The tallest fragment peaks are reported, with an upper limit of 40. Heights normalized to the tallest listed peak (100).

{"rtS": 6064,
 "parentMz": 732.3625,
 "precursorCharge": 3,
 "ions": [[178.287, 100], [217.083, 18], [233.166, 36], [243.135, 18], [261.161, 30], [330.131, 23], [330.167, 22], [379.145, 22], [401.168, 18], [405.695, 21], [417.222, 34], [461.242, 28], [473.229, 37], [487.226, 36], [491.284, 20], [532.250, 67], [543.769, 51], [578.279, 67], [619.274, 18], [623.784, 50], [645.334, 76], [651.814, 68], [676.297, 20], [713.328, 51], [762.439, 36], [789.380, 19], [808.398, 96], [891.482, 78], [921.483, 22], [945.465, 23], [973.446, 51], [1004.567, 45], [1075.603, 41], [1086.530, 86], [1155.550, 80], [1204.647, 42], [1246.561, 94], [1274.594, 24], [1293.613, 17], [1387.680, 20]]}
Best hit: DDVAFQIINDE(me)LYLDGNAR
Certainty: weak
Competing matches: DDVAFQIIND(me)ELYLDGNAR (very weak)
Too few site-determining ions to place the modification firmly.
Measured neutral mass: 2194.066 Da
Peak identities, taking the likeliest candidate:
- b3, 330.13
- b4, 401.17
- y4, 417.22
- y8^2, 461.24
- y5, 532.25
- y6, 645.33
- b6, 676.30
- b7, 789.38
- y7, 808.40
- y8, 921.48
- b11, 1274.59
- y11, 1293.61
- b12, 1387.68

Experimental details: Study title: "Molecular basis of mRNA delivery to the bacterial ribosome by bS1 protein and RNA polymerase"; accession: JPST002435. The biological material was derived from Escherichia coli. The enzyme used for digestion was trypsin. Setup: Orbitrap Fusion Lumos, HCD.